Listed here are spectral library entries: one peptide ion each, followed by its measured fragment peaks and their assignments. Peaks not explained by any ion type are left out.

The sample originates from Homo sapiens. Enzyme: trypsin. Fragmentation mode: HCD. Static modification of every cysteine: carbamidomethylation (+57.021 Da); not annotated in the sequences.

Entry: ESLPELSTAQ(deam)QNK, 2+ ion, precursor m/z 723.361
129.103 94 y1-H2O
130.087 10 y1-NH3
147.113 27 y1
173.091 10 int TA
189.087 56 a2
199.071 327 b2-H2O
199.108 185 int PE-CO
201.124 21 int SL
217.082 198 b2
227.103 610 int PE
244.128 17 y2-NH3
261.156 100 y2
312.155 197 b3-H2O
330.166 25 b3
340.187 271 int LPE
371.205 26 y3-H2O
372.189 85 y3-NH3
389.215 80 y3
409.209 84 b4-H2O
427.220 57 b4
500.247 16 y4-H2O
510.250 19 y9(2+)
518.258 139 y4
538.252 64 b5-H2O
549.778 113 y10-H2O(2+)
550.269 46 y10-NH3(2+)
556.256 18 b5
558.781 999 y10(2+)
589.298 121 y5
615.320 65 y11(2+)
690.344 227 y6
777.374 570 y7
890.459 477 y8
1001.493 59 y9-H2O
1019.506 157 y9
1099.530 51 y10-NH3
1116.555 926 y10
Probability correct: 99%

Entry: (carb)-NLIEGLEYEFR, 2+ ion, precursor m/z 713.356
120.081 88 imm(F)
158.056 999 b1
175.119 205 y1
215.139 52 int IE-CO
227.175 54 int LI
243.134 59 int IE
243.146 169 a2
265.120 76 int EY-CO
271.140 863 b2
293.115 60 int EY
300.157 177 int IEG
305.161 107 y2-NH3
322.188 261 y2
384.225 182 b3
597.271 52 y4-NH3
614.296 292 y4
743.335 333 y5
913.443 791 y7
1024.477 99 y8-H2O
1042.484 991 y8
1155.564 358 y9
Probability correct: 99%

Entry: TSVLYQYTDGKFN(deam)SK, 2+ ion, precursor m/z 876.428
101.071 140 imm(Q)
120.081 211 imm(F)
129.102 999 y1-H2O
130.086 126 y1-NH3
136.076 371 imm(Y)
147.113 228 y1
161.091 69 a2
171.076 167 b2-H2O
185.165 48 int VL-CO
186.124 51 int GK
187.108 38 int SV
189.086 195 b2
213.159 44 int VL
216.134 35 y2-H2O
234.144 410 y2
249.160 41 int LY-CO
265.118 27 int YT
270.144 682 b3-H2O
277.154 59 int LY
288.154 323 b3
292.128 166 int YQ
300.193 35 int SVL
349.171 67 y3
373.244 39 a4
401.240 55 b4
405.214 49 int LYQ
448.219 94 int DGKF
496.240 126 y4
681.353 135 y6
897.431 62 y8
1060.492 153 y9
1171.521 66 y10-NH3
1351.604 65 y11
Probability correct: 99%

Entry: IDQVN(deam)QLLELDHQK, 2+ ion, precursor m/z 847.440
110.072 86 imm(H)
129.102 121 y1-H2O
200.140 99 int QV-CO
228.134 124 int QV
229.119 131 b2
244.093 470 int DQ
266.125 85 int HQ
343.163 137 int DQV
357.176 999 b3
412.230 542 y3
456.246 158 b4
640.337 210 y5
724.875 136 y12-NH3(2+)
769.382 133 y6
882.471 211 y7
995.547 186 y8
1123.614 412 y9
1238.636 961 y10
1337.711 390 y11
Probability correct: 95%

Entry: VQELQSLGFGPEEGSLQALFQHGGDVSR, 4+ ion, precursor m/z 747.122
101.072 214 imm(Q)
102.056 82 imm(E)
110.072 97 imm(H)
120.081 999 imm(F)
175.119 126 y1
228.135 220 b2
230.078 305 int GGD
284.125 163 int GPE
357.177 234 b3
361.221 164 y3
364.177 87 y7(2+)
371.193 108 int QEL
413.167 125 int GPEE
470.261 112 b4
501.743 85 y9(2+)
502.242 87 y9(2+) M+1
558.284 112 y10(2+)
590.287 290 y6
593.802 155 y11(2+)
598.318 83 b5
642.982 397 y18(3+)
649.321 77 y12-NH3(2+)
657.832 92 y12(2+)
685.359 85 b6
714.378 137 y13(2+)
727.350 260 y7
757.887 117 y14(2+)
786.401 513 y15(2+)
841.915 120 y16-H2O(2+)
850.923 294 y16(2+)
855.405 114 y8
906.438 117 y17-H2O(2+)
915.442 173 y17(2+)
963.972 330 y18(2+)
992.483 254 y19(2+)
1002.476 275 y9
1094.523 85 y21(2+)
1115.559 126 y10
1186.604 160 y11
Probability correct: 99%